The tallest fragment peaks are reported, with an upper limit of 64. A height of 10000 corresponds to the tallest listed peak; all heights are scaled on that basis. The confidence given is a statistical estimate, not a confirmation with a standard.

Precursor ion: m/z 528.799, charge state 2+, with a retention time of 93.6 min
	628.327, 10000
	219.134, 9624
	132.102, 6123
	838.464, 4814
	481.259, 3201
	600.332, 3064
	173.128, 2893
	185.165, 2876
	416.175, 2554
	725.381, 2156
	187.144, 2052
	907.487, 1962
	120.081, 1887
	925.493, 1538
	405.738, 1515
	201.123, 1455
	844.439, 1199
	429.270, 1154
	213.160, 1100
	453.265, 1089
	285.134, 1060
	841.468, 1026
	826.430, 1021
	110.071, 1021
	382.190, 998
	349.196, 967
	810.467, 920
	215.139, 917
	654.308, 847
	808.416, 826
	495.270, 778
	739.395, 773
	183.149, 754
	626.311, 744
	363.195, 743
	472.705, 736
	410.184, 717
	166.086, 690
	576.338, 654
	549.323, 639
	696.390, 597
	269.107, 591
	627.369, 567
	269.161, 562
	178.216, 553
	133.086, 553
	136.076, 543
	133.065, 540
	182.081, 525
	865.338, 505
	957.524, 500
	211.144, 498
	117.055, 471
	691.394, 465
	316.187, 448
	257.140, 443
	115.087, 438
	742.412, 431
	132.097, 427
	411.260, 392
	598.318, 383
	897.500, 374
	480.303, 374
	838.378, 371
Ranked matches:
1. VLMHFPLSL	confident, 99%
Formula: C51H81N11O11S
Monoisotopic mass: 1055.5838 Da
Share of listed intensity explained: 73%
Backbone bonds with an ion: 7 of 8
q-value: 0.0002
From protein: Apolipoprotein F (APOF, Q13790)
Residues: 45-53
Protein's organism: Homo sapiens
Fragment assignments:
	628.327, 10000 <b5>
	219.134, 9624 <y2>
	132.102, 6123 <y1>
	838.464, 4814 <b7>
	481.259, 3201 <b4>
	600.332, 3064 <a5>
	173.128, 2893 <?>
	185.165, 2876 <a2>
	416.175, 2554 <internal-MHF>
	725.381, 2156 <b6>
	187.144, 2052 <?>
	907.487, 1962 <b8-H2O>
	120.081, 1887 <F immonium>
	925.493, 1538 <b8>
	405.738, 1515 <?>
	201.123, 1455 <y2-H2O>
	844.439, 1199 <y7>
	429.270, 1154 <y4>
	213.160, 1100 <b2>
	453.265, 1089 <a4>
	285.134, 1060 <internal-HF>
	841.468, 1026 <?>
	826.430, 1021 <y7-H2O>
	110.071, 1021 <H immonium>
	382.190, 998 <internal-LMH>
	349.196, 967 <?>
	810.467, 920 <a7>
	215.139, 917 <?>
	654.308, 847 <?>
	808.416, 826 <?>
	495.270, 778 <internal-HFPL>
	739.395, 773 <?>
	183.149, 754 <internal-PL-CO>
	626.311, 744 <?>
	363.195, 743 <b6^2>
	472.705, 736 <?>
	410.184, 717 <?>
	166.086, 690 <?>
	576.338, 654 <y5>
	549.323, 639 <?>
	696.390, 597 <?>
	269.107, 591 <internal-MH>
	627.369, 567 <?>
	269.161, 562 <?>
	178.216, 553 <?>
	133.086, 553 <?>
	136.076, 543 <?>
	133.065, 540 <?>
	182.081, 525 <?>
	865.338, 505 <?>
	957.524, 500 <y8>
	211.144, 498 <internal-PL>
	117.055, 471 <?>
	691.394, 465 <?>
	316.187, 448 <?>
	257.140, 443 <internal-HF-CO>
	115.087, 438 <?>
	742.412, 431 <?>
	132.097, 427 <?>
	411.260, 392 <y4-H2O>
	598.318, 383 <?>
	897.500, 374 <a8>
	480.303, 374 <?>
	838.378, 371 <?>

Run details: Organism: Homo sapiens. Sample details: extract: HLA-I bound peptides (immunoprecipitation). The experiment did not involve protease digestion of the sample. Instrument = Orbitrap Fusion Lumos; fragmentation = HCD.